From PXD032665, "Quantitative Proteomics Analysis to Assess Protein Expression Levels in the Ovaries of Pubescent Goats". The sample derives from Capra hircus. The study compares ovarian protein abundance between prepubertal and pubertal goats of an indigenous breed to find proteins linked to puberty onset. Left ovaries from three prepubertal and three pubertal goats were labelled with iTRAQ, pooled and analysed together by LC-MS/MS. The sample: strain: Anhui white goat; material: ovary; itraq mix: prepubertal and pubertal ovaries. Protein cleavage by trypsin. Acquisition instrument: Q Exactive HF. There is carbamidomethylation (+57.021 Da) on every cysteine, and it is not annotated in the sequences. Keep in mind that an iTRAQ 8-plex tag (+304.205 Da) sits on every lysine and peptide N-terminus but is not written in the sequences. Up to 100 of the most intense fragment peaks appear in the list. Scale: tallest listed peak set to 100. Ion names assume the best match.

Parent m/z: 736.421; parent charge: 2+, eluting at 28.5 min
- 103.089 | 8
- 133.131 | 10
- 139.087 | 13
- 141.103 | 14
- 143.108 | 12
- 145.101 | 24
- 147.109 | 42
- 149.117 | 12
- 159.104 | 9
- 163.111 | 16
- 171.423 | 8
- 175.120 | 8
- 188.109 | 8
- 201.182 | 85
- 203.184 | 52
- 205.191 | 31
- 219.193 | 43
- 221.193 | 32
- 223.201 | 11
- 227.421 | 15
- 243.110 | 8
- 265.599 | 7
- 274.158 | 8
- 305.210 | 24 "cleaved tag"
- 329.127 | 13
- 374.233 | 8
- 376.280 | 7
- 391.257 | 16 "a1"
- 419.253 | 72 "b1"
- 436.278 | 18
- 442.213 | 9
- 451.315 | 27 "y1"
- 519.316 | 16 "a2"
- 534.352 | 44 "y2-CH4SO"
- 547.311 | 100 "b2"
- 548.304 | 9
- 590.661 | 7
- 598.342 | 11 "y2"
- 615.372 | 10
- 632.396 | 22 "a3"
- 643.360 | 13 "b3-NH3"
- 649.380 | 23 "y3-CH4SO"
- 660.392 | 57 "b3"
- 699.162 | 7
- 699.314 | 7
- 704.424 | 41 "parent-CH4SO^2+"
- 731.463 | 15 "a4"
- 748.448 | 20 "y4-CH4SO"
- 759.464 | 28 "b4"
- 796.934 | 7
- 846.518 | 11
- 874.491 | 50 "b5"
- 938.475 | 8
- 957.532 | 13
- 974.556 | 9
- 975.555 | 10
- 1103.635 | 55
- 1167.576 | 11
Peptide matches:
  NQLVDM(ox)K [confident]
PTMs: oxidation on M6 | Bonds covered: 6 of 6 | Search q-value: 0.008 | Observed mass: 1470.827 Da